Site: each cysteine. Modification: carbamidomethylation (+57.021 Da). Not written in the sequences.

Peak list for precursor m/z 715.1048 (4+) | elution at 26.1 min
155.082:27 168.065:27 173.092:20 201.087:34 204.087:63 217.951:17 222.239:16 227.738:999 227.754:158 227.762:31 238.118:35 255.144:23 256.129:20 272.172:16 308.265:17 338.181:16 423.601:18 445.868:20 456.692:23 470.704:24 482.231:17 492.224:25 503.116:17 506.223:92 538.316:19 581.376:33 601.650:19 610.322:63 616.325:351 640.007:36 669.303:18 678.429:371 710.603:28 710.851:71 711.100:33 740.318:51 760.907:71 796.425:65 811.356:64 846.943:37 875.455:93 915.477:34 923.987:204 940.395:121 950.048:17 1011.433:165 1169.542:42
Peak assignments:
m/z 272.17: y(2) +PR
m/z 581.38: y(5) +PVL
m/z 678.43: y(6) +P
m/z 538.32: y(10)++
m/z 760.91: y(15)++
m/z 796.43: y(16)++ +A
m/z 846.94: y(17)++ +T
m/z 875.46: y(18)++ +G
m/z 923.99: y(19)++ +P
m/z 616.33: y(19)+++
m/z 640.01: y(20)+++ +A
m/z 338.18: b(3) +VTH
m/z 482.23: b(5) +GS
m/z 740.32: b(7) +EE
m/z 811.36: b(8) +A
m/z 940.40: b(9) +E
m/z 470.70: b(9)++
m/z 1011.43: b(10) +A
m/z 506.22: b(10)++
m/z 669.30: b(14)++
m/z 255.14: y(2)-NH3
m/z 915.48: y(19)-NH3++
m/z 710.60: prec-H2O++++
m/z 710.85: prec-NH3++++
m/z 155.08: int. PG
m/z 173.09: int. TA
m/z 201.09: int. EA
m/z 238.12: int. PGT-H2O
m/z 256.13: int. PGT
m/z 711.10: prec-NH3++++ isotope
Interpretation: VTHGSEEAEAPGTASSAAEGPKDPPVLPR (confidence 0.99)
Monoisotopic mass: 2856.3890 Da
Precursor error: +0.4 ppm
Matched intensity: 58%
Order not fixed by the main ion series: V1-H3, G4-S5, S15-E19, G20-D23, P25-L27, P28-R29

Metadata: Digested with trypsin. Which fragmentation method? HCD.